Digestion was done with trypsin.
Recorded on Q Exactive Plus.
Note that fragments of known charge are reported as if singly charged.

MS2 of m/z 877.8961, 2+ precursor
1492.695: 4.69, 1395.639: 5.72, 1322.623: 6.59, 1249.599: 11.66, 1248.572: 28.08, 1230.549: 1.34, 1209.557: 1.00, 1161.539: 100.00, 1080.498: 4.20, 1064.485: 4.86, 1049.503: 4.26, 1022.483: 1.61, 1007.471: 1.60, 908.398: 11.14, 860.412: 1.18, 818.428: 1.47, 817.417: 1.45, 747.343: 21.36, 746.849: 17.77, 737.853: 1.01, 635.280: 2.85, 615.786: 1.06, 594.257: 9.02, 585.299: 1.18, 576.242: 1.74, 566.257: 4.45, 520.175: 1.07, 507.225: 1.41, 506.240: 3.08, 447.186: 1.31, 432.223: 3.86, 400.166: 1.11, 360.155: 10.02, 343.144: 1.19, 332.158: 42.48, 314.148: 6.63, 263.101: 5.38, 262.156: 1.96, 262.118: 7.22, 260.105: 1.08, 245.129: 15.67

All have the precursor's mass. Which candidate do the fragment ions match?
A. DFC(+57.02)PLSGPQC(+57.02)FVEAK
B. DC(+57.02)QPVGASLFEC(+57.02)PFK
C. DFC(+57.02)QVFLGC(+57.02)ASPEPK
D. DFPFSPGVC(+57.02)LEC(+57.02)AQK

Selected: D, DFPFSPGVC(+57.02)LEC(+57.02)AQK. In terms of matched b and y ions, the counts are 3 for A, 0 for B, 3 for C and 14 for D.

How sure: 0.99
Identified fragments:
245.129,FP internal
260.105,VC(+57.02) internal
263.101,b2
332.158,a3
360.155,b3
506.240,y4
507.225,b4
566.257,a5
576.242,b5-18
585.299,PFSPGV internal
594.257,b5
615.786,y11-18^2
635.280,y5
737.853,y13-18^2
746.849,y13^2
908.398,y7
1007.471,y8
1064.485,y9
1161.539,y10
1230.549,y11-18
1248.572,y11
1395.639,y12
1492.695,y13